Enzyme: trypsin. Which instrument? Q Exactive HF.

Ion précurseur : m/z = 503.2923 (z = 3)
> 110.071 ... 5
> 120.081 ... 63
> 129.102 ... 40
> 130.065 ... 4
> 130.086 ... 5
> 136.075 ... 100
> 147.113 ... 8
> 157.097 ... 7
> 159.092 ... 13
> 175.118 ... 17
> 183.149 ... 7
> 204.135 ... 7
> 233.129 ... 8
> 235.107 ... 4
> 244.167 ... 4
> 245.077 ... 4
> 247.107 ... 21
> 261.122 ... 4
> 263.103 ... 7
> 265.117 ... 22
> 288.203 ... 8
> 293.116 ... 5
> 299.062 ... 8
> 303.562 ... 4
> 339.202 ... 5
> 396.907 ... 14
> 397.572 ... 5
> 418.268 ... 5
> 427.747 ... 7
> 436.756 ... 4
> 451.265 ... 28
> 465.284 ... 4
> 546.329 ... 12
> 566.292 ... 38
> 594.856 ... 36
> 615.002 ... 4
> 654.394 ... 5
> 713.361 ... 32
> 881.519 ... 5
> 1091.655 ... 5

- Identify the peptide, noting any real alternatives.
  GVYPPIQVHVTLGK
Confidence: 99%

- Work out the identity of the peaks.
  110.071 -> imm. H | 129.102 -> a2 | 130.086 -> y1-NH3 | 136.075 -> imm. Y | 147.113 -> y1 | 157.097 -> b2 | 204.135 -> y2 | 233.129 -> YP-CO internal | 261.122 -> YP internal | 339.202 -> PIQ internal | 396.907 -> y11+++ | 418.268 -> y4 | 451.265 -> y12+++ | 546.329 -> y10++ | 594.856 -> y11++ | 654.394 -> y6 | 881.519 -> y8 | 1091.655 -> y10